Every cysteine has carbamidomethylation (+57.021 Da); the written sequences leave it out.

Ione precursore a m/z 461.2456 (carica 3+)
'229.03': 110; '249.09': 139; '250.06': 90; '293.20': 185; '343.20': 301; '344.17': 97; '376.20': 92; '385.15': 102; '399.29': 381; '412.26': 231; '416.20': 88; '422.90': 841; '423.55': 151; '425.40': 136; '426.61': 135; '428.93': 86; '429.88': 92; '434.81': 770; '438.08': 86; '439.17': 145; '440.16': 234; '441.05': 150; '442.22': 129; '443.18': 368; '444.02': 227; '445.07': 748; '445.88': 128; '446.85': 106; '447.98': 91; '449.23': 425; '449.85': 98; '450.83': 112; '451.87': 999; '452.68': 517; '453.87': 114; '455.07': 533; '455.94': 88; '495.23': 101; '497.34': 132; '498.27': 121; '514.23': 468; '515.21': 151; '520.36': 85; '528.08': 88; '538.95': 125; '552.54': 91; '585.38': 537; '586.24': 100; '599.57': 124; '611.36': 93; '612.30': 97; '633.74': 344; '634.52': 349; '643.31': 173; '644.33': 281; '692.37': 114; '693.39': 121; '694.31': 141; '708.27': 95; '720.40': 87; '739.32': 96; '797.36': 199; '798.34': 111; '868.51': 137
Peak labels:
434.81 b8 2+
585.38 y6
514.23 y5
399.29 b7 2+
443.18 y8 2+
343.20 y3
797.36 b7
293.20 y6 2+
515.21 y5 isotope
439.17 y4-H2O
868.51 b8
798.34 b7 isotope
611.36 b6
520.36 b10 2+
Sequence: IPTGELWAGNPAR [0.99]
Modifications: none
Mass error: -0.0 ppm
Share of listed intensity explained: 28%
Cleavages seen: 5 of 12
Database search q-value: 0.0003
Neutral mass: 1380.715 Da

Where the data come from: The proteins had been digested by trypsin. Tandem mass spectra were obtained by CID. Expect fragment mass errors of up to 0.5 m/z.